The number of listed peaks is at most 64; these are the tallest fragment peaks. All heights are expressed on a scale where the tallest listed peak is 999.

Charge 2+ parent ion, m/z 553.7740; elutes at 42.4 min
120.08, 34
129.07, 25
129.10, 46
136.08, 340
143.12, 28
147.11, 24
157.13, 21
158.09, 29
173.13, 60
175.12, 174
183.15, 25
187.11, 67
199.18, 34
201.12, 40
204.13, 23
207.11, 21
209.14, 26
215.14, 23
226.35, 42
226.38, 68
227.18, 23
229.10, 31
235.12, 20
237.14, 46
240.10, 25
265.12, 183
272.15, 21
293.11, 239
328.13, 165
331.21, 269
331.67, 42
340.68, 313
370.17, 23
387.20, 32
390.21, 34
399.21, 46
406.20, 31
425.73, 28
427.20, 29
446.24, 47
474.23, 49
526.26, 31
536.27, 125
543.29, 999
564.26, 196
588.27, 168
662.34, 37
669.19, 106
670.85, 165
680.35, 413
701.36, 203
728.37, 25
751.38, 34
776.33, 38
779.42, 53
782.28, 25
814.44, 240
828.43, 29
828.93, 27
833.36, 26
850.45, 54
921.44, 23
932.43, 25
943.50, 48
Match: C(+39.99)LAVHPDGVR
Probability correct: 0.75
What each peak is:
y1-17	158.09
y1	175.12
internal-VH-28	209.14
internal-VH	237.14
y5(2+)	272.15
b3	328.13
y3	331.21
y6-18(2+)	331.67
y6(2+)	340.68
y7(2+)	390.21
a4	399.21
y8(2+)	425.73
b4	427.20
y4	446.24
y5-17	526.26
a5	536.27
y5	543.29
b5	564.26
y6-18	662.34
y6	680.35
b7	776.33
y7	779.42
b8	833.36
y8	850.45
b9	932.43

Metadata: The sample was prepared from Homo sapiens. Pan-14-3-3 antibody immunoprecipitation from 1 mg lysate on protein A/G magnetic beads, on-bead trypsin digestion, C18 desalting; nanoLC C18 50 cm, 68 min gradient, Orbitrap Exploris 480, DDA HCD positive mode. Experimental condition: strain: MCF7; material: cells; extract: pan-14-3-3 immunoprecipitation. Proteolytic enzyme: trypsin. Fragmentation was carried out by HCD, with Orbitrap Exploris 480 as the instrument.